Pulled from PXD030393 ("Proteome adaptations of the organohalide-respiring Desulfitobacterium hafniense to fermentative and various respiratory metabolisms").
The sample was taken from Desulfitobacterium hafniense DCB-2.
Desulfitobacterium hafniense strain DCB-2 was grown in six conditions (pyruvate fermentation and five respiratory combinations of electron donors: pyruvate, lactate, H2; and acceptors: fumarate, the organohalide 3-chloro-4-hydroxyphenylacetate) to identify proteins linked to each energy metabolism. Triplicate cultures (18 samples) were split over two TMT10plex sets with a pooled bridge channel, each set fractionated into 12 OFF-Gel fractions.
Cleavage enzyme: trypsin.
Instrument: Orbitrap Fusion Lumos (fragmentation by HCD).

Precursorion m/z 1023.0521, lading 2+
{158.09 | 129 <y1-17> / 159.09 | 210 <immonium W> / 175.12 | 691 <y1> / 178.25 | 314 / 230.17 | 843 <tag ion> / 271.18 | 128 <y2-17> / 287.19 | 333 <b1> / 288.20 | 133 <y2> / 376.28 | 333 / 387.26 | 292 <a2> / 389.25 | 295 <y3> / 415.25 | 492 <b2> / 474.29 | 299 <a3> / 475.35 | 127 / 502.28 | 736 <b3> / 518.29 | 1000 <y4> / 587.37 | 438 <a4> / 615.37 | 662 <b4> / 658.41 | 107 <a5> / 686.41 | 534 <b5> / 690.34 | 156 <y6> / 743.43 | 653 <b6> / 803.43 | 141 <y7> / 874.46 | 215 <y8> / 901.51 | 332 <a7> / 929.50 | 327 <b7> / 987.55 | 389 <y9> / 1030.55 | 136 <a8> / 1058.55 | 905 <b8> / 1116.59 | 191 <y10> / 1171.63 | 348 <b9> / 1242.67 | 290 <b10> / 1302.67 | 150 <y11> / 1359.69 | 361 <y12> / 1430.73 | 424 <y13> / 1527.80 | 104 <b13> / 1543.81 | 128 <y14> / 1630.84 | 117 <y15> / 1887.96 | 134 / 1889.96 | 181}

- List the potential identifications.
  [TMT6plex]-GQSLAGWELALGDETLR
Certainty: very strong, 99%

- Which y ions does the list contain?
  y1, y2, y3, y4, y6, y7, y8, y9, y10, y11, y12, y13, y14 and y15.